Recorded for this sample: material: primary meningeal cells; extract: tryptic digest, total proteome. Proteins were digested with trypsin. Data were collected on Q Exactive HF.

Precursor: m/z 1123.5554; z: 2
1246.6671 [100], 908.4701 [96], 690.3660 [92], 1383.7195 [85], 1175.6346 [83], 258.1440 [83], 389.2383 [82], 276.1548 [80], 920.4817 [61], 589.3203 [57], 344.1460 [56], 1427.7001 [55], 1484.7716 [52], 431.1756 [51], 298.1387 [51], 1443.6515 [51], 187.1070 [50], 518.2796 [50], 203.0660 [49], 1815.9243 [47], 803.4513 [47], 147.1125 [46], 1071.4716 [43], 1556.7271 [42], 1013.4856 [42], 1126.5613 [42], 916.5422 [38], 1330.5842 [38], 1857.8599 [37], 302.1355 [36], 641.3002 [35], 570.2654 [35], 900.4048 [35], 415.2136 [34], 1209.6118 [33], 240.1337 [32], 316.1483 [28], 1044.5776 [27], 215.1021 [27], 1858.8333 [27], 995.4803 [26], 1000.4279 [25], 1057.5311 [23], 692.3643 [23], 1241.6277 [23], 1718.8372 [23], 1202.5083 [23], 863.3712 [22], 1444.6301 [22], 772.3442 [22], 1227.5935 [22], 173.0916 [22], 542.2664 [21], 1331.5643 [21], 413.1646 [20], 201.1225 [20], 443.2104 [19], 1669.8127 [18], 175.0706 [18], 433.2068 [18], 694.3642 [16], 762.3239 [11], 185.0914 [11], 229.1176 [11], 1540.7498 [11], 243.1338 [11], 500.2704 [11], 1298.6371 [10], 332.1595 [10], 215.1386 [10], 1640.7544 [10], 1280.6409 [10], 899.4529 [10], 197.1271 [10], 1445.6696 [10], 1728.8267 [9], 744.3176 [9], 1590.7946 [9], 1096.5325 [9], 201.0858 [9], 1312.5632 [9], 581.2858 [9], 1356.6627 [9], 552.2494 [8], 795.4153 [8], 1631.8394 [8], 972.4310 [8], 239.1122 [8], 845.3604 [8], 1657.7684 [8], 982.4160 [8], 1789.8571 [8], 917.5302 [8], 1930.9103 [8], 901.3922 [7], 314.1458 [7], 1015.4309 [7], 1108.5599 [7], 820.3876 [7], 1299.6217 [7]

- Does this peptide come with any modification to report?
  No, nothing to report.

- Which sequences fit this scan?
  DSLDPSFTHAMQLLTAEIEK 0.99

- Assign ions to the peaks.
  147.1125 y(1) | 173.0916 int(TA) | 175.0706 a(2) | 185.0914 int(PS) | 197.1271 int(LT-H2O) | 201.0858 int(AE) | 201.1225 int(SL) | 203.0660 b(2) | 215.1386 int(LT) | 229.1176 int(LD) | 239.1122 int(TH) | 243.1338 int(EI) | 258.1440 y(2)-H2O | 276.1548 y(2) | 298.1387 b(3)-H2O | 302.1355 int(TAE) | 314.1458 int(PSF-H2O) | 316.1483 b(3) | 332.1595 int(PSF) | 389.2383 y(3) | 413.1646 b(4)-H2O | 431.1756 b(4) | 433.2068 int(PSFT) | 443.2104 int(AEIE) | 500.2704 y(4)-H2O | 518.2796 y(4) | 570.2654 int(PSFTH) | 589.3203 y(5) | 641.3002 int(PSFTHA) | 690.3660 y(6) | 692.3643 y(12)^2+ | 744.3176 b(7)-H2O | 762.3239 b(7) | 803.4513 y(7) | 820.3876 b(15)-H2O^2+ | 845.3604 b(8)-H2O | 863.3712 b(8) | 899.4529 y(16)-H2O^2+ | 908.4701 y(16)^2+ | 916.5422 y(8) | 982.4160 b(9)-H2O | 1000.4279 b(9) | 1044.5776 y(9) | 1057.5311 y(19)-NH3^2+ | 1071.4716 b(10) | 1175.6346 y(10) | 1202.5083 b(11) | 1246.6671 y(11) | 1312.5632 b(12)-H2O | 1330.5842 b(12) | 1383.7195 y(12) | 1443.6515 b(13) | 1484.7716 y(13) | 1556.7271 b(14) | 1631.8394 y(14) | 1640.7544 b(15)-NH3 | 1657.7684 b(15) | 1728.8267 b(16) | 1815.9243 y(16) | 1857.8599 b(17)

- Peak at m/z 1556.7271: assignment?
  You are looking at b(14) at m/z 1556.7271, which corresponds to the first 14 residues (DSLDPSFTHAMQLL), charge 1+.